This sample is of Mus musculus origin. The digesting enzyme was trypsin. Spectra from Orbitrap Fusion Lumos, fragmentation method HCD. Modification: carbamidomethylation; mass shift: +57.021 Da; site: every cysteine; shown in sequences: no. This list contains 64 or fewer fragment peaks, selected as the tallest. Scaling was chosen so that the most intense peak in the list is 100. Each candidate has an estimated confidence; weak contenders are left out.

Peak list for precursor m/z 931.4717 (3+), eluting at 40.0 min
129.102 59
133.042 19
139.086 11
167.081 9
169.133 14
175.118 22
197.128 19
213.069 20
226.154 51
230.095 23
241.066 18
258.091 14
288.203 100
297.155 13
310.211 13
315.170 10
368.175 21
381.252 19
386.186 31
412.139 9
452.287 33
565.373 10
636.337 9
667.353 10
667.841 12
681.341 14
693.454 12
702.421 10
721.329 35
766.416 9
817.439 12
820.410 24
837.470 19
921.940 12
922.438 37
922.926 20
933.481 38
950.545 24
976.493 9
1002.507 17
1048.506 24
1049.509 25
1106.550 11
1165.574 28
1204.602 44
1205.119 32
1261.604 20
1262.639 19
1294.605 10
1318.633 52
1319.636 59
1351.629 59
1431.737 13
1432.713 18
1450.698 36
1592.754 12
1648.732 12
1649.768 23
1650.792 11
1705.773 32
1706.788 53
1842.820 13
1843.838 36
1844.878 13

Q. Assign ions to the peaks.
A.
- 175.118: y1
- 288.203: y2
- 721.329: y6
- 820.410: y7
- 933.481: y8
- 1048.506: y9
- 1204.602: y11
- 1261.604: y12
- 1318.633: y13
- 1431.737: y14
- 1705.773: y17
- 921.940: y18(2+)
- 1049.509: y21(2+)
- 258.091: b2
- 386.186: b3
- 766.416: b7
- 837.470: b8
- 950.545: b9
- 681.341: b13(2+)
- 368.175: b3-H2O
- 1106.550: b23-H2O(2+)
- 133.042: a1
- 230.095: a2
- 169.133: internal-PV-CO
- 197.128: internal-PV
- 226.154: internal-PK
- 310.211: internal-PVI
- 381.252: internal-PVIA
- 412.139: internal-HGGC
- 452.287: internal-PVIAA
- 565.373: internal-PVIAAI
- 1319.636: y13 iso1
- 1706.788: y17 iso1

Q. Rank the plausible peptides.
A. CPKPVIAAIHGGCIGGGVDLVSACDIR [99%]

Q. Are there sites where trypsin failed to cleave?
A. None were missed.

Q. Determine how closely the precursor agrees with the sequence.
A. Calculated m/z: 931.4717; error: 0.0 ppm.

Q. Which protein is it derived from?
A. Delta(3,5)-Delta(2,4)-dienoyl-CoA isomerase, mitochondrial (Ech1, O35459), residues 158 to 184.